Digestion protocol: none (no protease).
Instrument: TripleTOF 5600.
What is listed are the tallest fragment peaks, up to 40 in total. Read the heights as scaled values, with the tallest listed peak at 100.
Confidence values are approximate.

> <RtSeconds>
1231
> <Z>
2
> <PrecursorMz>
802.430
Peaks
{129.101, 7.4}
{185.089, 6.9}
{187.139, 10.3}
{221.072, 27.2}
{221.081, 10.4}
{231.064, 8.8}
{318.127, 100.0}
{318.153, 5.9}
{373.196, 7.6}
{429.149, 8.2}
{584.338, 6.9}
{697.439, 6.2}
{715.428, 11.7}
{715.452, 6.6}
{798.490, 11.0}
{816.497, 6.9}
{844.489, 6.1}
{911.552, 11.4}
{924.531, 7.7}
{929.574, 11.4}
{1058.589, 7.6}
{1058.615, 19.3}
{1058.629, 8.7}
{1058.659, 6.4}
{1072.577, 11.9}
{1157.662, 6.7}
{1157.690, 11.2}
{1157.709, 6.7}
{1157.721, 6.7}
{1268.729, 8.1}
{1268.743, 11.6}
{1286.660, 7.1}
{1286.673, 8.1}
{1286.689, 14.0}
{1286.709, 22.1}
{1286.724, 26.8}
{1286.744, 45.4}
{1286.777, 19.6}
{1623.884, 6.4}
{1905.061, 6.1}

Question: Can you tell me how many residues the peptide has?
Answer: Peptide length = 15 residues.

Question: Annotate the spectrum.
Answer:
PS internal	185.089
a2	187.139
y2	221.081
y3	318.127
b4	373.196
y4-H2O	429.149
b6-H2O	584.338
b7-H2O	697.439
b7	715.428
b8-H2O	798.490
b8	816.497
b9-H2O	911.552
b9	929.574
b10	1058.615
b11	1157.690
b12-H2O	1268.729
b12	1286.724

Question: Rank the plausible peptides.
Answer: TLTGKTITLEVEPSD [secure]

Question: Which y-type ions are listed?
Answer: y2 and y3.

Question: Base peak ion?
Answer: The ion at m/z 318.127 is y3, corresponding to the last 3 residues (PSD), charge 1+.